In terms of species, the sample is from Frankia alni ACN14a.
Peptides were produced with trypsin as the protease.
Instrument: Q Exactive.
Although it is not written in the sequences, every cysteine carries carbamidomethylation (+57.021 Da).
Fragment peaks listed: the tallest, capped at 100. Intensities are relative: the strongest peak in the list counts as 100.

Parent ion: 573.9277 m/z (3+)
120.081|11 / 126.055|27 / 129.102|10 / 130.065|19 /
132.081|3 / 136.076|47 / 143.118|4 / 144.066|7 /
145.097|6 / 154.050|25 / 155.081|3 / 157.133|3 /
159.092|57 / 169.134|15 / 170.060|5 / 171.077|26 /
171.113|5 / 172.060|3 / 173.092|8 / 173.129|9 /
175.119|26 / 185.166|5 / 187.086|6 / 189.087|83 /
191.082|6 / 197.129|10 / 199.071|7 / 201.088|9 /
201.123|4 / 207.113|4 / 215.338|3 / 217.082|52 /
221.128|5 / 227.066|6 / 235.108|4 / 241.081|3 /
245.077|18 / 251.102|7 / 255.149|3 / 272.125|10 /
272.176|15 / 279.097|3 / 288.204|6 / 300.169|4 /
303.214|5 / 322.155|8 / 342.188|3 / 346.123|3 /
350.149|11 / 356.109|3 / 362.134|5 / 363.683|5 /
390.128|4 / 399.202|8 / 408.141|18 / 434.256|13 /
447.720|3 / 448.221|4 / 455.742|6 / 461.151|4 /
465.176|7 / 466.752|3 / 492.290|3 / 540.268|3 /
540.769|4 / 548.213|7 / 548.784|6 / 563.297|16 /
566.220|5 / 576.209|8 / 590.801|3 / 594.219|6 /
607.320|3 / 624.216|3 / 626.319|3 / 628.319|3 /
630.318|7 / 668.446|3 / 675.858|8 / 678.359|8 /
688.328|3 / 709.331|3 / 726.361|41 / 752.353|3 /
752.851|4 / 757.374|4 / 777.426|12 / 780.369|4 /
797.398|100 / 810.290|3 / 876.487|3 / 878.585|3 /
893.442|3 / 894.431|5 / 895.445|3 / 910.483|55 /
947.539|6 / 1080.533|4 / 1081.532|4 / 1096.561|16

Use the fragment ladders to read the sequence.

Precursor: m/z 573.9277; charge: 3+; neutral mass: 1718.761 Da.

y fragments, read from the C-terminus, starting with one water and one proton (19.018):
y1 175.119: +156.101 = R
y2 303.214: +128.095 = K
y3 434.256: +131.042 = M
y4 563.297: +129.041 = E
y5 726.361: +163.064 = Y
y6 797.398: +71.037 = A
y7 910.483: +113.085 = L/I
y8 1096.561: +186.078 = W
Last y ion to MH+: 623.21 = a stretch of undetermined residues

b series read N-terminus first; origin at a proton (1.007):
b2 217.082: +216.075 = a gap consistent with D + T, or E + S
b3 346.123: +129.041 = E
b4 461.151: +115.028 = D
b5 624.216: +163.065 = Y
b6 810.290: +186.074 = W

That gives {216.075}EDYWLAYEMKR; these steps do not settle the rest. L stands for leucine or isoleucine, which have the same mass.

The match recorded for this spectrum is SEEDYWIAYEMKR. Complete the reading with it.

- SE: calculated 216.075, observed 216.075
Its calculated mass is 1718.761 Da, and the precursor gives 1718.761.

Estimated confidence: confident, 99%
Fragment matches: y6+ 797.40, a2+ 189.09, immonium W 159.09, y7+ 910.48, b2+ 217.08, immonium Y 136.08, y5+ 726.36, y1+ 175.12, int. EDY 408.14, int. ED 245.08, y8+ 1096.56, y4+ 563.30, int. WI-CO 272.18, y3+ 434.26, int. YW 350.15, int. YW-CO 322.16, y6++ 399.20, int. DYW 465.18, b2-H2O+ 199.07, int. DY-CO 251.10, y9++ 630.32, y7++ 455.74, int. EDYW 594.22, y8++ 548.78, int. ED-H2O 227.07, y2+ 303.21, y5++ 363.68, y11++ isotope 752.85, int. EDY-H2O 390.13, int. AY 235.11, y8-NH3++ isotope 540.77, y6-NH3+ 780.37, b4+ 461.15, int. WI 300.17, int. AY-CO 207.11, y5-NH3+ 709.33, y8-NH3++ 540.27, b3+ 346.12, y11++ 752.35, b6+ 810.29, b5+ 624.22, int. DY 279.10